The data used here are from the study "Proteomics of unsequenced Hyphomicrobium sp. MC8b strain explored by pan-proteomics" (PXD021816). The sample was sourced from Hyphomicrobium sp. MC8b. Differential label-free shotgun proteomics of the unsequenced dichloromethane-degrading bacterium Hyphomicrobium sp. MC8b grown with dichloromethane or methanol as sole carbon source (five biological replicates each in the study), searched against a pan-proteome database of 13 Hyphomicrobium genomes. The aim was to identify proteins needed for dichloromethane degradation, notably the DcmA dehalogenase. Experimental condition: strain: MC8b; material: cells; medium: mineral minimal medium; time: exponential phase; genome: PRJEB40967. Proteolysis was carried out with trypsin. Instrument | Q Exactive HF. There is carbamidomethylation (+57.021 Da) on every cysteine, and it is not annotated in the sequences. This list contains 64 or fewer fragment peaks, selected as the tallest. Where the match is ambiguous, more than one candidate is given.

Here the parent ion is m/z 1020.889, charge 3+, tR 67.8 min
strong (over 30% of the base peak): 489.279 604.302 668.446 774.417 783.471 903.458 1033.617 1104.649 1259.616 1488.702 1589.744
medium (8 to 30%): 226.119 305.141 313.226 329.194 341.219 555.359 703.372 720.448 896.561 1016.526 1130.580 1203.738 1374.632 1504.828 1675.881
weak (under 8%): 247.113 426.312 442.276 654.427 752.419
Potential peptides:
* AKINKVM[Oxidation]VGESLVGDGNEVAHIDLIIGPR: 99%
Modified residues: oxidation on M7 | Elemental formula: C133H226N38O42S | Matched intensity: 42% | Bonds covered: 14 of 28 | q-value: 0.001
Labelled peaks: 329.194 y3, 442.276 y4, 668.446 y6, 783.471 y7, 896.561 y8, 1033.617 y9, 1104.649 y10, 1203.738 y11, 752.419 y14^2+, 1675.881 y16, 1130.580 y22^2+, 313.226 b3, 555.359 b5, 654.427 b6, 247.113 internal VM[Oxidation]